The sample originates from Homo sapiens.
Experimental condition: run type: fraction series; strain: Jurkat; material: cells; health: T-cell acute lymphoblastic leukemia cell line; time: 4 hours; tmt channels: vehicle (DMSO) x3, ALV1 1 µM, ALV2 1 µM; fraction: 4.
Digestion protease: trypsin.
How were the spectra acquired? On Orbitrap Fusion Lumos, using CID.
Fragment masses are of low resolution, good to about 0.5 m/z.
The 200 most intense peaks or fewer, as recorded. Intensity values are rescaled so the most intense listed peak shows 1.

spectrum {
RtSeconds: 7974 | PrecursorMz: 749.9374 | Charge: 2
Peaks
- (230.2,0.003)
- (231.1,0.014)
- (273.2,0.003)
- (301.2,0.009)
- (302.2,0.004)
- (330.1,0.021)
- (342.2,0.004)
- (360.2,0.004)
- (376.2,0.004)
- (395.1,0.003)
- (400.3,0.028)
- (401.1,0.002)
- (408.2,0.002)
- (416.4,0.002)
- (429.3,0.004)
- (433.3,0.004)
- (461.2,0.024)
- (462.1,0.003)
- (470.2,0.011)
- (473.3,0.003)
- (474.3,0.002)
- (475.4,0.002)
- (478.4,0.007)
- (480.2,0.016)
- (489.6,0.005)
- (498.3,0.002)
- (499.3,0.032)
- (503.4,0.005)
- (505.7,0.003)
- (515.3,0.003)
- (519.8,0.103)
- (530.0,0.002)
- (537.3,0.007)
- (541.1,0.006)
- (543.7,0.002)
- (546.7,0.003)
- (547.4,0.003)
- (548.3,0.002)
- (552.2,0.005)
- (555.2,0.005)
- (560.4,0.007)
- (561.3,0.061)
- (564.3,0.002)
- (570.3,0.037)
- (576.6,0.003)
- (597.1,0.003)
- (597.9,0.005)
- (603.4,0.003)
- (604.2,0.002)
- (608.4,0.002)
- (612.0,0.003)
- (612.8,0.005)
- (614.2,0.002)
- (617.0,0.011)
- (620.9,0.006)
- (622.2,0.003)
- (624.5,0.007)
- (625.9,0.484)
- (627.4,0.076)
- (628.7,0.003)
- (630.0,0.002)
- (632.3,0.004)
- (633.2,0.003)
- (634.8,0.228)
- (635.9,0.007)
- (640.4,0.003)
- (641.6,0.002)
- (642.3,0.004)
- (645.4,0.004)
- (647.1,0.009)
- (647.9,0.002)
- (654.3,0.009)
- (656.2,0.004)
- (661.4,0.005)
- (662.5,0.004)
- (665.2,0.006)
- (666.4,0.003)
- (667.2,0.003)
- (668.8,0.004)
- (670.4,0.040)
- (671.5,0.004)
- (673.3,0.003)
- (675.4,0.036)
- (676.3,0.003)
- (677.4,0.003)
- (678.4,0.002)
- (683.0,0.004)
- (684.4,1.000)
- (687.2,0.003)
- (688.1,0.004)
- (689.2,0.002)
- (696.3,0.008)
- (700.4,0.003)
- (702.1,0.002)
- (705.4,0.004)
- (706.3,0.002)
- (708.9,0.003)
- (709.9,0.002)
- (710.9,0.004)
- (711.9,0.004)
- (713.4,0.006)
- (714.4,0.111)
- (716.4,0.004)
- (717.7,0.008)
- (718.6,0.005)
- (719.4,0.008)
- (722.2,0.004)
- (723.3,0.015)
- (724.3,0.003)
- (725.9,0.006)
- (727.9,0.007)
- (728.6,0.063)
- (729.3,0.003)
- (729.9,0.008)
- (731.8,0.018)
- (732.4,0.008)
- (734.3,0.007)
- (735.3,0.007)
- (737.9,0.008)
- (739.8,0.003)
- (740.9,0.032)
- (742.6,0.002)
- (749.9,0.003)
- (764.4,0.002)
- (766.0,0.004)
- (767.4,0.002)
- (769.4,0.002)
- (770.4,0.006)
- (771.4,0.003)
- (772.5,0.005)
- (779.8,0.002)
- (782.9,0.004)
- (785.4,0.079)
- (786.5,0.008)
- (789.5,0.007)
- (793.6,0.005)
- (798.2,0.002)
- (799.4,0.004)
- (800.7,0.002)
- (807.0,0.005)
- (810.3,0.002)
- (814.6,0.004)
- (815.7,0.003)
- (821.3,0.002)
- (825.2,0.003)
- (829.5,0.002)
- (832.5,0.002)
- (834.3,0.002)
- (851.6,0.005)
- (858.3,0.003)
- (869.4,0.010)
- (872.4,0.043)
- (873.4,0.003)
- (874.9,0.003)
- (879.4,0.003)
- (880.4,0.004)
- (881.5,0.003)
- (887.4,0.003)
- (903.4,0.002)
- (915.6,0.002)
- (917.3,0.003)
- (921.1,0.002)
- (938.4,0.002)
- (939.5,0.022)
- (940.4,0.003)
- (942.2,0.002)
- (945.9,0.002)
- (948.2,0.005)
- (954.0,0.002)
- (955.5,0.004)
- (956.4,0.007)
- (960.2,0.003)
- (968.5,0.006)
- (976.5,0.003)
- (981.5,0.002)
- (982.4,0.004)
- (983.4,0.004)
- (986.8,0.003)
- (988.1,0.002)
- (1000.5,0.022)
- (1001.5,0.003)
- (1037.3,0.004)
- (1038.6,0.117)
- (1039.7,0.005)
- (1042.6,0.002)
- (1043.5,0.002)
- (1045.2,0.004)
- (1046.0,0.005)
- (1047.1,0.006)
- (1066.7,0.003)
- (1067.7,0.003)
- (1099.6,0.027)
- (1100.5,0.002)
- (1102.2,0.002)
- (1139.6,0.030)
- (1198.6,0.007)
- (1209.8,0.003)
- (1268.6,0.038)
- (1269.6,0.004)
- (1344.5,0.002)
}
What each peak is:
b2 400.3
b2 isotope 401.1
y4 461.2
y4 isotope 462.1
b3 499.3
b4 627.4
y6-18 670.4
y6-18 isotope 671.5
b5 714.4
precursor-18^2+ 740.9
y7 785.4
y7 isotope 786.5
y8 872.4
y8 isotope 873.4
b7 939.5
b7 isotope 940.4
y9 1000.5
y9 isotope 1001.5
b8 1038.6
b8 isotope 1039.7
y10 1099.6
y10 isotope 1100.5
b9 1139.6
b10 1268.6
b10 isotope 1269.6
Shortlist:
1. [TMT6plex]-AVVQSPQVTEVL (99%)
Mods: a TMT 6/10/11-plex tag on the N-terminus
Theoretical neutral mass: 1497.8605 Da
Share of listed intensity explained: 22%
Bonds covered: 8 of 11
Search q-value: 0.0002
Taxon: Homo sapiens
Residues whose order the peaks leave open: A1-V2, P6-Q7, V11-L12